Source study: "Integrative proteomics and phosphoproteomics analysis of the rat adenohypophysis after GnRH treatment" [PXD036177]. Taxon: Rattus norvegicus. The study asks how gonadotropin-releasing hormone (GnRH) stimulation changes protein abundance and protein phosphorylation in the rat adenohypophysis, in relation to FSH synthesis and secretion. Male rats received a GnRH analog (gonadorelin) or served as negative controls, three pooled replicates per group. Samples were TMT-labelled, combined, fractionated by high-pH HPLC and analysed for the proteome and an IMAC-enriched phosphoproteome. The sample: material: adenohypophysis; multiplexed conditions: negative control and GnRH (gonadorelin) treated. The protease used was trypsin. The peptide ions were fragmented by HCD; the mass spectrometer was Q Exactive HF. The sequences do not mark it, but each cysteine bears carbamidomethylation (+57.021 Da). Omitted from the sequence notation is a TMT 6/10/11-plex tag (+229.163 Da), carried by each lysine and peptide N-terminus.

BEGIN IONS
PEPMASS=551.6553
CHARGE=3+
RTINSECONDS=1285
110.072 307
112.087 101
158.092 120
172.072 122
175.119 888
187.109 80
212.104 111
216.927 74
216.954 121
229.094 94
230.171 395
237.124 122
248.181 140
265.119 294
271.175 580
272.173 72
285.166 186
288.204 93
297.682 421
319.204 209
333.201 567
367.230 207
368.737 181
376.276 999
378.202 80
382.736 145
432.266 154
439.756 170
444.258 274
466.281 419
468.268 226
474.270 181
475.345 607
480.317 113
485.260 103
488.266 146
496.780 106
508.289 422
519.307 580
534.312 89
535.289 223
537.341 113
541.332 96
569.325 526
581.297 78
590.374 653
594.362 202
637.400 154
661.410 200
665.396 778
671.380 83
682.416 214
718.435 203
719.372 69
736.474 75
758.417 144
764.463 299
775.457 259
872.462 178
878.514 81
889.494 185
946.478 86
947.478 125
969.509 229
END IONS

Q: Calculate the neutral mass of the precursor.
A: The calculation (m/z − 1.00728) × 3 returns 1651.944 Da.

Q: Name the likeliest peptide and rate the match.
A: HLGGAVNGGADVK
Estimated confidence: 0.99

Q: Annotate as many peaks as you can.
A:
- y1, 376.276
- b5, 665.396
- y3, 590.374
- y2, 475.345
- b5(2+), 333.201
- b4(2+), 297.682
- whole tag, 230.171
- immonium H, 110.072
- b6, 764.463
- y6, 775.457
- b8(2+), 468.268
- b1, 367.230
- y5, 718.435
- b4, 594.362
- y4, 661.410
- y7, 889.494
- y7-NH3, 872.462
- b7(2+), 439.756
- a5, 637.400
- b9-NH3(2+), 488.266
- b6(2+), 382.736
- y6-NH3, 758.417
- NG internal, 172.072
- b2, 480.317
- b3, 537.341
- b9(2+), 496.780
- NGG internal, 229.094
- b7, 878.514
- b11-NH3(2+), 581.297
- a6, 736.474

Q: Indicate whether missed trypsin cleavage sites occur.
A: It has none.

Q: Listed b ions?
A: b1, b2, b3, b4, b5, b6, b7, b8 and b9.

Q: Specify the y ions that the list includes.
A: y1, y2, y3, y4, y5, y6 and y7.

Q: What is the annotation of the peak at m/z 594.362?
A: That's b4 at m/z 594.362, in other words the first 4 residues (HLGG), charge 1+.